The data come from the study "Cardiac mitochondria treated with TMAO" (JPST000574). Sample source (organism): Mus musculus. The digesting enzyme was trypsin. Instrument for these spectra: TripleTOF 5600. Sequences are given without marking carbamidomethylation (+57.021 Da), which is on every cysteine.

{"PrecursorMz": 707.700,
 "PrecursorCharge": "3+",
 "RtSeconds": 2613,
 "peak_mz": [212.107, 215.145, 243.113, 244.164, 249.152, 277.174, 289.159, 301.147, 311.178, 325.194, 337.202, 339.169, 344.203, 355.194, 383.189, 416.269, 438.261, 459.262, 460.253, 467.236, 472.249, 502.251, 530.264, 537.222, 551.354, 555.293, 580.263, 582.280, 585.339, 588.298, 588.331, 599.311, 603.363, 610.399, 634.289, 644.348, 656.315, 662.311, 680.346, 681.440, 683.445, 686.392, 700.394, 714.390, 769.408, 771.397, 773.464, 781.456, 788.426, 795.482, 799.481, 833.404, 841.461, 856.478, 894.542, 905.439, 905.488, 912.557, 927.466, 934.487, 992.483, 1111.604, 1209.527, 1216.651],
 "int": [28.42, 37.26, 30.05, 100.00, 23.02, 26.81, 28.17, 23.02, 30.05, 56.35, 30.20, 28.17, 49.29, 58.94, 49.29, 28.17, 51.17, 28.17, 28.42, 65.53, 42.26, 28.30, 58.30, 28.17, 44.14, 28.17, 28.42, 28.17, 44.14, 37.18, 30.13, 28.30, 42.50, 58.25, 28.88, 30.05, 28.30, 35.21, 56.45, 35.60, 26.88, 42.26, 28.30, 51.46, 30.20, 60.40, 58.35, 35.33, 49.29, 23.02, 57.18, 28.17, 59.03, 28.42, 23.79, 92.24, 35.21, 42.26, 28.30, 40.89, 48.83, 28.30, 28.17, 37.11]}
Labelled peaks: 244.164 y2+ | 344.203 b3-H2O+ | 459.262 b4+ | 551.354 int PGGLLI | 555.293 b6-H2O+ | 686.392 b7+ | 781.456 b8-H2O+ | 799.481 b8+ | 841.461 y8-CH4SO+ | 894.542 b9-H2O+ | 905.439 y8+ | 912.557 b9+ | 992.483 y9+ | 1111.604 b11-H2O+ | 1209.527 y11+ | 1216.651 b12+
Proposed peptide: LTFPGGLLIGCSPGFM[Oxidation]NVPK (confidence 0.90)
Modified residues: oxidation on M16; Chemical formula: C97H153N23O26S2; Calculated monoisotopic mass: 2120.0799 Da; Explained intensity: 29%; Protein: Electron transfer flavoprotein-ubiquinone oxidoreductase, mitochondrial (Etfdh, Q921G7); Taxon: Mus musculus; Neutral mass: 2120.078 Da